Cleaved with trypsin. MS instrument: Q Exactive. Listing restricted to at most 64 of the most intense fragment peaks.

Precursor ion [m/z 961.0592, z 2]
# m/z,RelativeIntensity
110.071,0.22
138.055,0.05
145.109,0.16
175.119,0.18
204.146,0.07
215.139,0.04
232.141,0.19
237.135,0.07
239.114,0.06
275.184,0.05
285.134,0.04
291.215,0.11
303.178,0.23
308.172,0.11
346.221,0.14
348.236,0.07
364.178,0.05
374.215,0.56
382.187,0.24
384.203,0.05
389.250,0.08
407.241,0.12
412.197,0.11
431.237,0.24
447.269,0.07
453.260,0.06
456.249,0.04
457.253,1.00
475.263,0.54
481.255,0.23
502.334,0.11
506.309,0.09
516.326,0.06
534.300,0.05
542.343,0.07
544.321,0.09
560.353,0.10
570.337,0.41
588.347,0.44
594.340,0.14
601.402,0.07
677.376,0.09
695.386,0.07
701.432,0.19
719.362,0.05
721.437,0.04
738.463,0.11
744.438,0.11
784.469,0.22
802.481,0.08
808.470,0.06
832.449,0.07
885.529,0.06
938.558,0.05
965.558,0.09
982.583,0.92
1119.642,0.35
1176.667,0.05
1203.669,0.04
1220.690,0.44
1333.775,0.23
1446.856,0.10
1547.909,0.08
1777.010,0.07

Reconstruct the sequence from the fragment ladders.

The precursor is at m/z 961.0592, its charge is 2+, and its neutral mass is 1920.104 Da.

The y ladder begins at 19.018 (water plus a proton) and is read from the C-terminus:
y1 175.119: +156.101 = R
y3 389.250: +214.131 = perhaps L/I + T (order unknown)
y4 502.334: +113.084 = L/I
y5 601.402: +99.068 = V
y6 738.463: +137.061 = H
y7 885.529: +147.066 = F
y8 982.583: +97.054 = P
y9 1119.642: +137.059 = H
y10 1220.690: +101.048 = T
y11 1333.775: +113.085 = L/I
y12 1446.856: +113.081 = L/I
y13 1547.909: +101.053 = T
Whole peptide (MH+) minus the last y ion: 373.20 = perhaps Q + T, after taking off the terminal +144.10 (order unknown)

b-ion ladder, read starting at the N-terminus, from a single proton (1.007):
b1 232.141: +231.134 = S with the terminal +144.10
b2 303.178: +71.037 = A
b3 374.215: +71.037 = A
b4 475.263: +101.048 = T
b5 588.347: +113.084 = L/I
b6 701.432: +113.085 = L/I
b7 802.481: +101.049 = T

Together the steps give [+144.1021]-SAATLLTHPFHVL<214.131>R, with each open stretch written as its mass. L is written for L/I.

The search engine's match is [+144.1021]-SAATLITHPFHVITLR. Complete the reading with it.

214.131 = TL (calculated 214.132)
Calculated mass 1920.107 Da; observed 1920.104 Da.

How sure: 99%
Assigned peaks:
mz,ion
110.071,imm H
145.109,tag ion
175.119,y1
204.146,a1
215.139,internal TL
232.141,b1
237.135,internal HV
239.114,internal TH
275.184,a2
285.134,internal FH
303.178,b2
346.221,a3
374.215,b3
382.187,internal HPF
384.203,internal FHV
389.250,y3
447.269,a4
457.253,b4-H2O
475.263,b4
481.255,internal PFHV
502.334,y4
560.353,a5
570.337,b5-H2O
588.347,b5
594.340,internal PFHVI
601.402,y5
695.386,internal PFHVIT
701.432,b6
721.437,y6-NH3
738.463,y6
784.469,b7-H2O
802.481,b7
885.529,y7
965.558,y8-NH3
982.583,y8
1119.642,y9
1203.669,y10-NH3
1220.690,y10
1333.775,y11
1446.856,y12
1547.909,y13